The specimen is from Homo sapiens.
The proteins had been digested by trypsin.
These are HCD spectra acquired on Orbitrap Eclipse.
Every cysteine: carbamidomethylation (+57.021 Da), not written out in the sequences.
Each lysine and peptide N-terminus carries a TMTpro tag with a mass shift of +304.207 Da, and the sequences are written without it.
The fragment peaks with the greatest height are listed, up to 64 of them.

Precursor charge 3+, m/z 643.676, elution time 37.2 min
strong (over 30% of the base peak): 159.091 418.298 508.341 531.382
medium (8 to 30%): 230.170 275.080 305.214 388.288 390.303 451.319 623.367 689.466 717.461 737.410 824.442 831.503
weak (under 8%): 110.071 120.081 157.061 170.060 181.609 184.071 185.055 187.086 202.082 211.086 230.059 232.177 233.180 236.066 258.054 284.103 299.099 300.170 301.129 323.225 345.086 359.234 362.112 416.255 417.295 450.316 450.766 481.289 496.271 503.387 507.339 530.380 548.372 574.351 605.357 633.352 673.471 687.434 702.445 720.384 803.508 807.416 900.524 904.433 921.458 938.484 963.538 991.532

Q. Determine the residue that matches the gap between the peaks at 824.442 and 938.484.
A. The distance between the peaks is 114.042, which fits the residue mass of asparagine (N), 114.043.

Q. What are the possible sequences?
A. LLWNCNSNDGK
Confidence in the match: 99%
Could also be: none close

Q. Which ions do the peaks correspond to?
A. 159.091 (immonium W), 184.071 (int(NS-H2O)), 202.082 (int(NS)), 275.080 (int(NC)), 300.170 (int(LW)), 301.129 (int(WN)), 305.214 (whole tag), 362.112 (int(CNS)), 390.303 (a1), 418.298 (b1), 451.319 (y1), 503.387 (a2), 508.341 (y2), 531.382 (b2), 605.357 (y3-H2O), 623.367 (y3), 689.466 (a3), 717.461 (b3), 720.384 (y4-NH3), 737.410 (y4), 803.508 (a4), 807.416 (y5-NH3), 824.442 (y5), 831.503 (b4), 921.458 (y6-NH3), 938.484 (y6), 963.538 (a5), 991.532 (b5)

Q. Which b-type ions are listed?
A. b1, b2, b3, b4 and b5.

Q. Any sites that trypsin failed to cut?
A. No missed sites.

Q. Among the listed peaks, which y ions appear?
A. y1, y2, y3, y4, y5 and y6.

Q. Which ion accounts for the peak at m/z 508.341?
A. m/z: 508.341 | Ion: y2 | Description: the last 2 residues (GK), charge 1+